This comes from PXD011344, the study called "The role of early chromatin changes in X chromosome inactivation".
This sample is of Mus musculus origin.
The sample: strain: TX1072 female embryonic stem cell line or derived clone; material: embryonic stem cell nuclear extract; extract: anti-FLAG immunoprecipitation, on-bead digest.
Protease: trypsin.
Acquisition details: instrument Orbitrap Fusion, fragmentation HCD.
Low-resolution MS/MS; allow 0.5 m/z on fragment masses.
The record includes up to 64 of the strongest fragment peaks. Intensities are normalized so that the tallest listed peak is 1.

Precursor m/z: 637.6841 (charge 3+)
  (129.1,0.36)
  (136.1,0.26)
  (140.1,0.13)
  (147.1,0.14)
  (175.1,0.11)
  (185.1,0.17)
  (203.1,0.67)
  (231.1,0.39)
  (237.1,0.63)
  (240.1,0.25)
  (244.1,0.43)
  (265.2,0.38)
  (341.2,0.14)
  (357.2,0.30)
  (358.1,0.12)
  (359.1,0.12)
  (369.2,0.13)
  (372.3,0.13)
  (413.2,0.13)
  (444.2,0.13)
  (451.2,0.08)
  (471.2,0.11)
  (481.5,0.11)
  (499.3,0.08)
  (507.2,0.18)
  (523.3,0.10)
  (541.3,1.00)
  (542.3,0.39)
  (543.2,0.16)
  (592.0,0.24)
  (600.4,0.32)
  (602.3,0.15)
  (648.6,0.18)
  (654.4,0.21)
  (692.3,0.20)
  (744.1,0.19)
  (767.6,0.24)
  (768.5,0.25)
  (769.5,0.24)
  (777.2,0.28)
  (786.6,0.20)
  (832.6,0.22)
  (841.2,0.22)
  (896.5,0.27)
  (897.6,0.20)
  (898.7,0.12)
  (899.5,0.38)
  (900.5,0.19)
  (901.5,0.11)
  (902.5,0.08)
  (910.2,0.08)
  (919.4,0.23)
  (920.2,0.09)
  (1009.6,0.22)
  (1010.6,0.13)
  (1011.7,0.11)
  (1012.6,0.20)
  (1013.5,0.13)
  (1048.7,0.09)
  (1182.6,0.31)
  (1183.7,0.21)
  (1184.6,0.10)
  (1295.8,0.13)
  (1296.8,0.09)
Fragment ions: y1-H2O (129.1) | y1 (147.1) | a2 (203.1) | b2 (231.1) | y2 (244.1) | b3-H2O (341.2) | b3 (359.1) | y3 (372.3) | b5-H2O or y14+++ (499.3) | y9++ or b10++ (507.2) | y11++ (592.0) | y5 (600.4) | y12++ (648.6) | y15++ (777.2) | b8 (786.6) | y16++ (841.2) | y17-H2O++ (896.5) | y8 or b9 (899.5) | y9 or b10 (1012.6) | y11 (1182.6) | y11 iso1 (1183.7) | y12 (1295.8) | y12 iso1 (1296.8)
Ranked matches:
1) TEQGTVIGLLNANPMKPK [firm, 99%]
Matched intensity: 41%
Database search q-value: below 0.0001
From protein: Protein MCM10 homolog (Mcm10, Q0VBD2)
Precursor neutral mass: 1910.030 Da